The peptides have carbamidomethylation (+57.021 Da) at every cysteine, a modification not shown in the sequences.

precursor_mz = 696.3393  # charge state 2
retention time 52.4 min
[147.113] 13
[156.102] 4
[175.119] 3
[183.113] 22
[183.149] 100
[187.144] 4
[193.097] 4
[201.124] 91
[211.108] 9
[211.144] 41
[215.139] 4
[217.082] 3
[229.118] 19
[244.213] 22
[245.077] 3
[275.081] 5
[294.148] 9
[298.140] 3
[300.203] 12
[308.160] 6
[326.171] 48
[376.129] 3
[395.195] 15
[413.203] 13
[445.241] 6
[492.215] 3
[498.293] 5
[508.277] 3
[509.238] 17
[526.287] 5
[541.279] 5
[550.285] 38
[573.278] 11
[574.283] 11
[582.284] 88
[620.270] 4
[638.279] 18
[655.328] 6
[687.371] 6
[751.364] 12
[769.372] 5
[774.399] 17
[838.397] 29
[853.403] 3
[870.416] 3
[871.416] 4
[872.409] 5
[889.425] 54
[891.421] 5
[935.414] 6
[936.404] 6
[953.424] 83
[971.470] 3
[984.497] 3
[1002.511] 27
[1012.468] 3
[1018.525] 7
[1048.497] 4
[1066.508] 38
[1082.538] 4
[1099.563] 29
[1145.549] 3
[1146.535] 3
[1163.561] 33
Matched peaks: {"y1": 147.113, "y2": 294.148, "y3": 395.195, "y4": 509.238, "y5": 638.279, "y6": 751.364, "y7": 838.397, "y8": 953.424, "y9": 1066.508, "y10": 1163.561, "y10++": 582.284, "b2": 229.118, "b3": 326.171, "y4-CH4SO": 445.241, "y4-NH3": 492.215, "y5-CH4SO": 574.283, "y5-H2O": 620.270, "y6-CH4SO": 687.371, "y7-CH4SO": 774.399, "y8-CH4SO": 889.425, "y8-H2O": 935.414, "y8-NH3": 936.404, "y9-CH4SO": 1002.511, "y9-H2O": 1048.497, "y10-CH4SO": 1099.563, "y10-H2O": 1145.549, "y10-NH3": 1146.535, "y10-CH4SO++": 550.285, "y10-H2O++": 573.278, "b2-H2O": 211.108, "b3-H2O": 308.160, "a2": 201.124, "int(PL-CO)": 183.149, "int(PL)": 211.144, "int(PLDS)": 413.203, "int(PLDSL)": 526.287, "int(PLDSLE)": 655.328}
Sequences that fit:
* EVPLDSLENTM(+15.99)K | 99%
Formula: C58H98N14O23S; Error: -0.7 ppm; Bond coverage: 10 of 11; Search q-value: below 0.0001; From protein: F-BAR domain-containing protein (EHI_065490, B1N368); Location: 66-77; Species: Entamoeba histolytica; Neutral mass: 1390.664 Da

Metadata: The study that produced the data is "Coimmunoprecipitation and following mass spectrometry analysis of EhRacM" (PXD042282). Organism of origin: Entamoeba histolytica HM-1:IMSS. The digest was prepared with trypsin. These spectra were measured on Orbitrap Fusion Lumos.